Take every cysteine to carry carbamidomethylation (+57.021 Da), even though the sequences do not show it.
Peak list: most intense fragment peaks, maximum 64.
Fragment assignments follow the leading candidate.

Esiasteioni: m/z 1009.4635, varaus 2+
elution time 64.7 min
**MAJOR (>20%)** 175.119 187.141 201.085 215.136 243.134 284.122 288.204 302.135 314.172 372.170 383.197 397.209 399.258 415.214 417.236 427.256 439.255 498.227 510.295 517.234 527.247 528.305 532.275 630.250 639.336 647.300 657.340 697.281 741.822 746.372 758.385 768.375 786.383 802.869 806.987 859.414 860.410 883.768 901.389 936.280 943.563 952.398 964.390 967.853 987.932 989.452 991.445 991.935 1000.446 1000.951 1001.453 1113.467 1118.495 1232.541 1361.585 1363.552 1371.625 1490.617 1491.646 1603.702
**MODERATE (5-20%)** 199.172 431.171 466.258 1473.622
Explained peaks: {"y1": 175.119, "b2": 201.085, "int LE": 243.134, "b3-18": 284.122, "y2": 288.204, "b3": 302.135, "b4-18": 397.209, "b4": 415.214, "b5-18": 510.295, "b5": 528.305, "y4": 532.275, "b6-18": 639.336, "y5": 647.300, "b6": 657.340, "y6": 746.372, "b7-18": 768.375, "b7": 786.383, "y7": 860.410, "y8": 989.452, "p-18^2+": 1000.446, "p-17^2+": 1000.951, "p-17^2+ M+1": 1001.453, "y9": 1118.495, "y10": 1232.541, "y11": 1361.585, "b12": 1371.625, "y12-17": 1473.622, "y12": 1490.617, "y13": 1603.702}
Peptide: AETLLEENEENVDDELR
Assignment confidence: firm, 99%
Molecular formula: C82H132N22O37
Calculated mass: 2016.9124 Da
Precursor error: +0.0 ppm
Share of listed intensity explained: 61%
Cleavages seen: 14 of 16
Protein match: Chaperone protein DnaK (dnaK, Q9HHB9)
Protein positions: 520-536
Taxon: Haloferax mediterranei
Residues the ladder does not order: A1-E2, D14-E15

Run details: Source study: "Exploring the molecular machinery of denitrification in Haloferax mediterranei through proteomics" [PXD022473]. The origin of the sample is Haloferax mediterranei ATCC 33500. Recorded for this sample: strain: R-4 (ATCC 33500); material: membrane fraction (detergent micelles); genotype: wild type; treatment: anaerobic with 50 mM nitrate (denitrifying); time: 6 days anaerobic incubation; medium: 20% salt water with 0.5% yeast extract; extract: Triton X-100 solubilised membrane proteins; method: reversed-phase peptide LC, positive ESI QTOF, Auto MS/MS. Protein digestion was performed with trypsin. Fragmentation type: CID.